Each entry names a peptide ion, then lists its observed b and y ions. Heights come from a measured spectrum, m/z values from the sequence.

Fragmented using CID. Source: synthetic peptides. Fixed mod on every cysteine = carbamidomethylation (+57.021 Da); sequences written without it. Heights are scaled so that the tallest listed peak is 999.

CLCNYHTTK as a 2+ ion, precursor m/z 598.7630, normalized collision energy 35
248.160	134	y2
274.122	228	b2
325.169	13	y5++
349.208	265	y3
382.190	12	y6++
434.153	121	b3
462.206	102	y7++
486.267	315	y4
525.710	43	b8++
548.196	75	b4
649.330	191	y5
711.259	216	b5
763.373	354	y6
848.318	353	b6
923.404	999	y7
949.365	117	b7
1050.413	332	b8

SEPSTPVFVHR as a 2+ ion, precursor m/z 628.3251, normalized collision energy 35
175.119	1	y1
217.082	12	b2
312.178	19	y2
314.135	3	b3
329.195	1	y5++
377.722	5	y6++
401.167	3	b4
411.246	15	y3
428.245	22	y7++
471.761	3	y8++
502.214	132	b5
520.288	999	y9++
541.269	1	b10++
558.315	19	y4
599.267	4	b6
657.383	3	y5
698.336	3	b7
754.436	187	y6
845.404	5	b8
855.484	26	y7
942.516	14	y8
944.472	11	b9
1039.568	71	y9
1081.531	11	b10

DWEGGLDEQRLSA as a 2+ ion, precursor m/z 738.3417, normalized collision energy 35
290.171	24	y3
302.114	108	b2
431.156	65	b3
446.272	131	y4
466.246	1	y8++
488.178	29	b4
494.757	3	y9++
523.267	3	y10++
545.199	25	b5
574.331	112	y5
587.789	137	y11++
593.760	229	b10++
650.302	521	b11++
658.283	153	b6
680.828	56	y12++
693.818	999	b12++
703.373	107	y6
773.310	59	b7
818.400	275	y7
902.353	69	b8
931.484	56	y8
988.506	78	y9
1030.411	75	b9
1045.527	320	y10
1174.570	112	y11
1186.512	128	b10
1299.596	142	b11
1386.628	1	b12

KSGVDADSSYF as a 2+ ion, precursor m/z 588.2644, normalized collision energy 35
166.086	48	y1
216.134	11	b2
244.129	12	b5++
273.156	6	b3
329.150	331	y2
337.161	8	b7++
372.224	82	b4
416.182	44	y3
424.193	25	b9++
487.251	150	b5
503.214	80	y4
505.725	420	b10++
558.288	144	b6
618.241	71	y5
673.315	158	b7
689.278	47	y6
760.347	179	b8
804.305	79	y7
847.379	545	b9
903.373	9	y8
960.395	13	y9
1010.443	999	b10
1047.427	43	y10

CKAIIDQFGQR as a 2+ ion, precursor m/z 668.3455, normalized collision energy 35
289.133	179	b2
303.178	59	y2
318.167	8	y5++
351.186	10	b6++
360.170	417	b3
360.199	417	y3
415.215	34	b7++
432.222	30	y7++
473.254	400	b4
488.750	35	b8++
488.764	35	y8++
507.267	210	y4
517.260	30	b9++
524.283	19	y9++
581.290	82	b10++
586.338	343	b5
588.330	191	y10++
635.326	999	y5
701.365	387	b6
750.353	711	y6
829.424	55	b7
863.437	987	y7
976.492	840	b8
976.521	840	y8
1033.514	49	b9
1047.558	943	y9
1161.572	122	b10
1175.653	5	y10